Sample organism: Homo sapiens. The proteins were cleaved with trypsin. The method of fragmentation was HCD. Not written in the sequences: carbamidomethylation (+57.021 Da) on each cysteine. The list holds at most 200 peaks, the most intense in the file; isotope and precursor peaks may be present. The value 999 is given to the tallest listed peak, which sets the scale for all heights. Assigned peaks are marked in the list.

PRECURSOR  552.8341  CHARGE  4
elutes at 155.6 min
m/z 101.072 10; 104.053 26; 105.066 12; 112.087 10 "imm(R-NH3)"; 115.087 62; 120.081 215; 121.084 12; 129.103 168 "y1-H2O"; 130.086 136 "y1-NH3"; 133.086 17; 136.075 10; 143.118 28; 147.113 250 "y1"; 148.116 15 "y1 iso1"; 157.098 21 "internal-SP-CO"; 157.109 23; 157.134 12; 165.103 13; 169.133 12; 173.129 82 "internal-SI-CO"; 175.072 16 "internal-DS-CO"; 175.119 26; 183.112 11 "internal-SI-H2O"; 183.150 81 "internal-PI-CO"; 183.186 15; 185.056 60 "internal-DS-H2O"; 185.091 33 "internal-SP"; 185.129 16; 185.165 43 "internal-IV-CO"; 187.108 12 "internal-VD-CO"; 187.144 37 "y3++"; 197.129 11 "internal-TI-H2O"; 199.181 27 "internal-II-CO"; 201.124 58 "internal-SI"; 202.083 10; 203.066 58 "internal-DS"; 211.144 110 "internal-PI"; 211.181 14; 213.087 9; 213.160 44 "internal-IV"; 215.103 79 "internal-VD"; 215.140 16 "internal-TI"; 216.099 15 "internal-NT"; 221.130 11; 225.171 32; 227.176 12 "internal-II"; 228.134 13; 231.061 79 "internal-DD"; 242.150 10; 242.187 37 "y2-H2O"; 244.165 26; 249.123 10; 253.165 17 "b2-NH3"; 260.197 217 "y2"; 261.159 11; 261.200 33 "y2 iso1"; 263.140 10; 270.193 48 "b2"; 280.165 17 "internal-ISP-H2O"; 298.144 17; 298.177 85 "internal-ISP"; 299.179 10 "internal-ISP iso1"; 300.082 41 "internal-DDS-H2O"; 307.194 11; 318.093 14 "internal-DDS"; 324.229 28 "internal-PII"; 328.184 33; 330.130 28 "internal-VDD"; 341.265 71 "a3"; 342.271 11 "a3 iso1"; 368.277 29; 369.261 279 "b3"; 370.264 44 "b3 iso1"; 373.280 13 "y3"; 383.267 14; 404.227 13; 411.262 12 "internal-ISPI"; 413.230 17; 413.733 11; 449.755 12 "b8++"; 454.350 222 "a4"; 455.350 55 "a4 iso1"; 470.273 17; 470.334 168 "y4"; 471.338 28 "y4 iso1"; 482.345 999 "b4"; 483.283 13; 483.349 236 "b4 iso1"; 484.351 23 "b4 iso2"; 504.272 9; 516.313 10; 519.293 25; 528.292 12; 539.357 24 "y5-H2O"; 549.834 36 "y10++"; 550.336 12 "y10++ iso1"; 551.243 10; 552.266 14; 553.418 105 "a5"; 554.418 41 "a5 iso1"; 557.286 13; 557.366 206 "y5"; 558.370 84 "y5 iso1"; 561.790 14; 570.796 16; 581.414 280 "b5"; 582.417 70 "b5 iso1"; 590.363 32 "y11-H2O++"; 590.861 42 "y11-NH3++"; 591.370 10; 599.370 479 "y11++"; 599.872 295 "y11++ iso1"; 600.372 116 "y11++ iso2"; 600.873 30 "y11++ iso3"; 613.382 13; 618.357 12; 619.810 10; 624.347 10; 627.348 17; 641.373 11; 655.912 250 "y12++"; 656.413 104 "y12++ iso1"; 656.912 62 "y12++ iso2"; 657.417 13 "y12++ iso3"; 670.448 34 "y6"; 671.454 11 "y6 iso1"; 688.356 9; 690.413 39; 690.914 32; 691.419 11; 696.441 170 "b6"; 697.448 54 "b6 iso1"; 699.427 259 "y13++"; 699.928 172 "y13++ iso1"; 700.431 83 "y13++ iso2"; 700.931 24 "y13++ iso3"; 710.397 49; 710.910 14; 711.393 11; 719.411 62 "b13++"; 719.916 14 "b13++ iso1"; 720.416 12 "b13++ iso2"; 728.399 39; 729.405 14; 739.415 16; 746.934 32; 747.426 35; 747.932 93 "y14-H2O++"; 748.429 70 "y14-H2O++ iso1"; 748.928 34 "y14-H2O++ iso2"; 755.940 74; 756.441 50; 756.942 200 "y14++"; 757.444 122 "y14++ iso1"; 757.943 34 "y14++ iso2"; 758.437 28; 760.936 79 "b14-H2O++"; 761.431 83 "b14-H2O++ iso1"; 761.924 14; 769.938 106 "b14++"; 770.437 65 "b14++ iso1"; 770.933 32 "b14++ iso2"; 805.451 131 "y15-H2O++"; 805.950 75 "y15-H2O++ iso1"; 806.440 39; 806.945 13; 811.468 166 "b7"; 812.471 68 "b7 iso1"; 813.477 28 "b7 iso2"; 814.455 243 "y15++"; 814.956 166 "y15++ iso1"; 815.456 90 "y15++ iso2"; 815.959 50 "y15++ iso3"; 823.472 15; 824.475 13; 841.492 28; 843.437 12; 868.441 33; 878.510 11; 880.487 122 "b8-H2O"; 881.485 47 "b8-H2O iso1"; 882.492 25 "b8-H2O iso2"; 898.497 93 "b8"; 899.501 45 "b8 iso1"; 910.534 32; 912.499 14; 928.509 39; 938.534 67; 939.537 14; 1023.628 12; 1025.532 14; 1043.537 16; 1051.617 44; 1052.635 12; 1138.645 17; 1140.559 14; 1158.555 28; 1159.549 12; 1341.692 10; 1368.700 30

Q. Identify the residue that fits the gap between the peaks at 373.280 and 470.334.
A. The spacing of 97.054 matches proline (P), whose residue mass is 97.053.

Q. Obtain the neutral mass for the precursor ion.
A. 2207.307 Da, where the mass equals 4 times (m/z − 1.00728).

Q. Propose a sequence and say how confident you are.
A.
- RIVLVDDSIVRGNTISPIIK | 99%

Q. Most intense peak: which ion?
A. That peak, m/z 482.345, is b4: the first 4 residues (RIVL), charge 1+.